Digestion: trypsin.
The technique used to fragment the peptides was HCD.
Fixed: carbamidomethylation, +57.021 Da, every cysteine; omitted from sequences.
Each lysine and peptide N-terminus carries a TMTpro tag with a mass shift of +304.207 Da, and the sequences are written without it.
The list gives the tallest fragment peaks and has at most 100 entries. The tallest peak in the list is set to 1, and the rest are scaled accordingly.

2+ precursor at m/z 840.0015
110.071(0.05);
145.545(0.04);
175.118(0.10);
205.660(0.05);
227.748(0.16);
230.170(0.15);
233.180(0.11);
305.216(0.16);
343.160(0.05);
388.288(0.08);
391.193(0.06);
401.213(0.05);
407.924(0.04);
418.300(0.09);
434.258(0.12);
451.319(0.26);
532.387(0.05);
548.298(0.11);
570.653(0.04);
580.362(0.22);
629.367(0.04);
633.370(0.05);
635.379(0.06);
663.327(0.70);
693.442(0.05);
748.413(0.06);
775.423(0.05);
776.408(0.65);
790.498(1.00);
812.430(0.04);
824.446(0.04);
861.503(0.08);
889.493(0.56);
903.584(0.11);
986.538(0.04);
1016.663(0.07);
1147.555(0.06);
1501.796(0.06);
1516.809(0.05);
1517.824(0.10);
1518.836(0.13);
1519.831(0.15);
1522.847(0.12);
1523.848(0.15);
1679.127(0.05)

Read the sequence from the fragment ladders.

The 2+ precursor at m/z 840.0015 corresponds to a neutral mass of 1677.988 Da.

y series, read from the C-terminus, beginning at water plus a proton (19.018):
y1 451.319: +432.301 = K(+304.21)
y2 580.362: +129.043 = E
y3 693.442: +113.080 = L/I
y4 790.498: +97.056 = P
y5 903.584: +113.086 = L/I
y6 1016.663: +113.079 = L/I
Beyond the last y ion, up to the whole peptide (MH+): 662.33 = a gap that this step does not resolve

b ions read from the N-terminal end; the starting point is a proton (1.007):
b1 434.258: +433.251 = E with the terminal +304.21
b2 548.298: +114.040 = N
b3 663.327: +115.029 = D
b4 776.408: +113.081 = L/I
b5 889.493: +113.085 = L/I
b6 986.538: +97.045 = P
Delta (MH+ - H2O - last b): 674.45 = a gap that this step does not resolve

The matched sequence, ENDLLPLEK, has a theoretical mass of 1677.980 Da. Caveat: nothing in these steps tells L from I.

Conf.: 0.99
Fragment matches: 305.216 [cleaved tag] | 343.160 [internal-NDL] | 434.258 [b1] | 451.319 [y1] | 548.298 [b2] | 580.362 [y2] | 663.327 [b3] | 693.442 [y3] | 748.413 [a4] | 776.408 [b4] | 790.498 [y4] | 861.503 [a5] | 889.493 [b5] | 903.584 [y5] | 986.538 [b6] | 1016.663 [y6]